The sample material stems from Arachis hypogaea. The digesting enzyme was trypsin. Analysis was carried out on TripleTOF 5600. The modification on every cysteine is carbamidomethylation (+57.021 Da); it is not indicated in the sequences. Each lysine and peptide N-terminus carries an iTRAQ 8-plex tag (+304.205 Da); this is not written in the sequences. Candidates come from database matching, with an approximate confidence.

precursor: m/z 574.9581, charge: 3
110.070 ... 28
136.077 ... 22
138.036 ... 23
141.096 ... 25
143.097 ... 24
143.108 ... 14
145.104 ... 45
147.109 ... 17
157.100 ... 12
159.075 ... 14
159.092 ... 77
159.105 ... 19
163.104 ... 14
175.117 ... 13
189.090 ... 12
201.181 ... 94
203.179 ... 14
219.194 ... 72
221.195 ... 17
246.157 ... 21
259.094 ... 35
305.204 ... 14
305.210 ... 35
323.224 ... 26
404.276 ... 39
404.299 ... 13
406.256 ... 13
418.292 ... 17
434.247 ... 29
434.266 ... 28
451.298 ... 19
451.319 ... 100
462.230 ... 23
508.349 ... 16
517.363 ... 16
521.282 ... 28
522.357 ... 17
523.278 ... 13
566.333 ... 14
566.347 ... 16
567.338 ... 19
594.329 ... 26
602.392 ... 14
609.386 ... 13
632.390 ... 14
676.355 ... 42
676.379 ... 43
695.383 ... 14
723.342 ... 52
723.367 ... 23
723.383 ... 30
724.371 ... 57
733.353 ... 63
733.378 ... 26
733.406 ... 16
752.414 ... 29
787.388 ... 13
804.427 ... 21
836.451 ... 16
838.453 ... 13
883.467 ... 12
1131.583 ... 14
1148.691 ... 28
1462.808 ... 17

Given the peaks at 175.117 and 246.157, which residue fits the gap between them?
That is a gap of 71.040, so it matches alanine (A) (residue mass 71.037).

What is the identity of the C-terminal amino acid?
R, that is, arginine.

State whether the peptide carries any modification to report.
Nope.

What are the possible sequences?
ESPDWQTLSEAR
Conf.: high, 99%

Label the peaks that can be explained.
175.117 y1 | 246.157 y2 | 462.230 y4 | 676.355 y6 | 804.427 y7 | 434.247 b1 | 521.282 b2 | 733.378 b4 | 787.388 y7-NH3 | 406.256 a1 | 159.092 immonium W | 305.210 cleaved tag

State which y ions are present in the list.
y1, y2, y4, y6 and y7.

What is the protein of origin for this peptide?
Serine hydroxymethyltransferase (Ahy_Scaffold1g107467, A0A444WW04), residues 651 to 662.

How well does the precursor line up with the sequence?
The theoretical m/z is 574.9582, which gives an error of -0.2 ppm.